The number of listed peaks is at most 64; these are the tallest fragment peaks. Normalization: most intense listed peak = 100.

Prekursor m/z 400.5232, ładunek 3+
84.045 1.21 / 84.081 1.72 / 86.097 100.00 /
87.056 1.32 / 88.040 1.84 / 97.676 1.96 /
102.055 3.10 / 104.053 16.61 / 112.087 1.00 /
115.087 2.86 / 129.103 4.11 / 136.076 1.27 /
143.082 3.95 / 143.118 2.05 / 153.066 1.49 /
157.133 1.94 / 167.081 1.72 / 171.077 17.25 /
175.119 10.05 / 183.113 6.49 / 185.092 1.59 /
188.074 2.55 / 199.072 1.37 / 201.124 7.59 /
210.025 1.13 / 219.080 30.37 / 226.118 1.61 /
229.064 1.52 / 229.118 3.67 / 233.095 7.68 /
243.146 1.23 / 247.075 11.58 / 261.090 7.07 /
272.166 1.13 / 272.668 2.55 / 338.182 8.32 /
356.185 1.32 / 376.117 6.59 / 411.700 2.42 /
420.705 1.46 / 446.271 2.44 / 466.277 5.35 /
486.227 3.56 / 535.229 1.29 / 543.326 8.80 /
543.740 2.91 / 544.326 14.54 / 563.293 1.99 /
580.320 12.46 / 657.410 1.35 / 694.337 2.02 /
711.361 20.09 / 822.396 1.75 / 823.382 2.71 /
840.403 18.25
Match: LDMEMNKYR
Assignment confidence: 50%
Alternative assignments: IDMEMNKYR - 50%
Observed mass: 1198.548 Da
Fragment ions (first sequence): 86.097 is immonium L/I, 219.080 is int. DM-CO, 711.361 is y5+, 840.403 is y6+, 104.053 is immonium M, 580.320 is y4+, 247.075 is int. DM, 175.119 is y1+, 338.182 is y2+, 233.095 is int. ME-CO, 201.124 is a2+, 261.090 is int. ME, 376.117 is int. DME, 466.277 is y3+, 229.118 is b2+, 486.227 is y7++, 102.055 is immonium E, 543.740 is y8++, 823.382 is y6-NH3+, 411.700 is y6-H2O++, 694.337 is y5-NH3+, 563.293 is y4-NH3+, 88.040 is immonium D, 822.396 is y6-H2O+, 84.081 is immonium K-NH3, 420.705 is y6++, 87.056 is immonium N, 356.185 is y5++, 535.229 is y8-NH3++, 136.076 is immonium Y, 243.146 is int. NK, 84.045 is immonium E-H2O, 112.087 is immonium R-NH3

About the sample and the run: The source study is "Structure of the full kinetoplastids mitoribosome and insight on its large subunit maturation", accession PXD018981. The study covers Leishmania tarentolae and Trypanosoma cruzi cruzi. The peptides result from digestion with trypsin. Instrument: Q Exactive; fragmentation: HCD.